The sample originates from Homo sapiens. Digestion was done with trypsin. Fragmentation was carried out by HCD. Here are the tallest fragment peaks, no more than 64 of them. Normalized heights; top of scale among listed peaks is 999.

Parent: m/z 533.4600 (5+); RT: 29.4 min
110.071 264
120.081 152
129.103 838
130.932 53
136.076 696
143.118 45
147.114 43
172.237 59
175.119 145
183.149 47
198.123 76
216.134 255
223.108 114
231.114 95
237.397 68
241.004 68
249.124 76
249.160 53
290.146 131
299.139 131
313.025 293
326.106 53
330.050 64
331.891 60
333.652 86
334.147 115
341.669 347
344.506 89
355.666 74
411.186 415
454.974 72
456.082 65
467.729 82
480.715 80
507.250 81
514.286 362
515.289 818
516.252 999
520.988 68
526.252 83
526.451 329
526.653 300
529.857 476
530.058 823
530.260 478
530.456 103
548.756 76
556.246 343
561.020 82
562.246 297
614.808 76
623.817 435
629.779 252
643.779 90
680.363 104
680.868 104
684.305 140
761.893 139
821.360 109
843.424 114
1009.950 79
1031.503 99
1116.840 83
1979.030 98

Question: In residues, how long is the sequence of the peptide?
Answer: 21 residues.

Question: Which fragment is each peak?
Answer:
* 110.071 = H immonium
* 120.081 = F immonium
* 136.076 = Y immonium
* 175.119 = y1+
* 198.123 = SK-H2O internal
* 216.134 = SK internal
* 249.124 = a2+
* 290.146 = y2+
* 333.652 = y5-H2O++
* 334.147 = y5-NH3++
* 344.506 = y8+++
* 355.666 = b6-H2O++
* 411.186 = y6++
* 467.729 = y7++
* 480.715 = b8-H2O++
* 507.250 = y8-H2O++
* 516.252 = y8++
* 529.857 = precursor-H2O^5
* 530.058 = precursor-NH3^5
* 530.260 = precursor-NH3^5 13C
* 530.456 = precursor-NH3^5 13C2
* 556.246 = y4+
* 562.246 = b9-H2O++
* 614.808 = y10-H2O++
* 623.817 = y10++
* 643.779 = b10-H2O++
* 680.363 = y11++
* 680.868 = y11++ 13C
* 684.305 = y5+
* 761.893 = y12++
* 821.360 = y6+
* 843.424 = y13++
* 1031.503 = y8+

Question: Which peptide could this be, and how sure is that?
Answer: EFKEGHSYYYISKPIHQHEDR, probability 99%

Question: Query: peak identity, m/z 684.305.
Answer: It is y5+ at m/z 684.305: the last 5 residues (QHEDR), charge 1+.

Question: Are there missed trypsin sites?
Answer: After K3; 1 in total.

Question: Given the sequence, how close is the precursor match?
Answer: Error in ppm: +2.7 (calculated m/z 533.4586).

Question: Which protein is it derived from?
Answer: Ephrin-A1 (EFNA1, P20827), residues 119 to 139.